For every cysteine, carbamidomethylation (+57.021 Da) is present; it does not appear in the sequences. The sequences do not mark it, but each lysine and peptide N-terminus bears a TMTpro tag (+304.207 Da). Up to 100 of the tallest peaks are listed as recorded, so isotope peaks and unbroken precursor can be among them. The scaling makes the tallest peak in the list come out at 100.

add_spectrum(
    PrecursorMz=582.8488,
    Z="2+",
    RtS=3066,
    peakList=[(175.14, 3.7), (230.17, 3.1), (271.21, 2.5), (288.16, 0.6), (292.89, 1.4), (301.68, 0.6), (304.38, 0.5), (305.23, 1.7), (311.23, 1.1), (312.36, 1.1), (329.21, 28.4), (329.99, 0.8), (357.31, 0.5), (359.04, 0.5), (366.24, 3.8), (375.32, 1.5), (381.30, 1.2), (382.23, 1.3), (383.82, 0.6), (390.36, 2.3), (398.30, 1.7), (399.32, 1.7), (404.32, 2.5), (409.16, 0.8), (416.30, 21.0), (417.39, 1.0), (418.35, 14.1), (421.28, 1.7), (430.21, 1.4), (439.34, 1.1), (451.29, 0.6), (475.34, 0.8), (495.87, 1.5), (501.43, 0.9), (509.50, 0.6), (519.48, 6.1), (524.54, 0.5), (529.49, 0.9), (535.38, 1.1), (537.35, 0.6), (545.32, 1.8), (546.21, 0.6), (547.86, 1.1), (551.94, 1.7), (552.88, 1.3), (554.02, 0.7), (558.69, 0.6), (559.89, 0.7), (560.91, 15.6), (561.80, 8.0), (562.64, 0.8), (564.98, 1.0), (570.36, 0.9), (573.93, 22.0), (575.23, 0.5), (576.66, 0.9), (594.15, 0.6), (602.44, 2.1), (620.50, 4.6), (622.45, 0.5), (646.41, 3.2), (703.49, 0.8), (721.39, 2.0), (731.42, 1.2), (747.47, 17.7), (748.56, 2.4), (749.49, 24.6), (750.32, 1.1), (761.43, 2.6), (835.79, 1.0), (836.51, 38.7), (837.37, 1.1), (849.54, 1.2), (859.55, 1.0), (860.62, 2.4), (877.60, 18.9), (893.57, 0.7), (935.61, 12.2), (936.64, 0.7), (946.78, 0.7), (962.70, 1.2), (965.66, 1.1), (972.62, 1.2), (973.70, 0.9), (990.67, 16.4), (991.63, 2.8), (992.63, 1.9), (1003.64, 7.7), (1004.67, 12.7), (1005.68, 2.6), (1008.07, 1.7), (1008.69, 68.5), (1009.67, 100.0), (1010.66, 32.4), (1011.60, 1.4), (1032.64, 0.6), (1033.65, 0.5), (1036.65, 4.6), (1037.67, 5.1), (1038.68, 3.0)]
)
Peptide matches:
1. LTTEQLR (prob. 0.99)
Explained intensity: 29%; Bonds covered: 6 of 6; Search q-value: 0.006; Neutral mass: 1163.683 Da
Identified fragments:
ion	m/z
y1	175.14
y2-NH3	271.21
a1	390.36
y3	416.30
y3 isotope	417.39
b1	418.35
b2	519.48
p-H2O^2	573.93
b3-H2O	602.44
b3	620.50
y5	646.41
y6	747.47
y6 isotope	748.56
b4	749.49
b4 isotope	750.32
b5-NH3	860.62
b5	877.60
b6	990.67
b6 isotope	991.63

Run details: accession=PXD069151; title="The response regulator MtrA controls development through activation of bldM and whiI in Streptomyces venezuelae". Sample origin: Streptomyces venezuelae. Sample conditions: strain: NRRL B-65442; material: mycelium from agar colonies; time: 5 days; mixed channels: wild type and mtrA deletion, each on MYM agar and R2YE agar; genome: NZ_CP018074.1. The peptides come from proteins digested with trypsin. The fragmentation method was CID, and the measurements were made on Orbitrap Eclipse. MS2 resolution: low (0.5 m/z tolerance).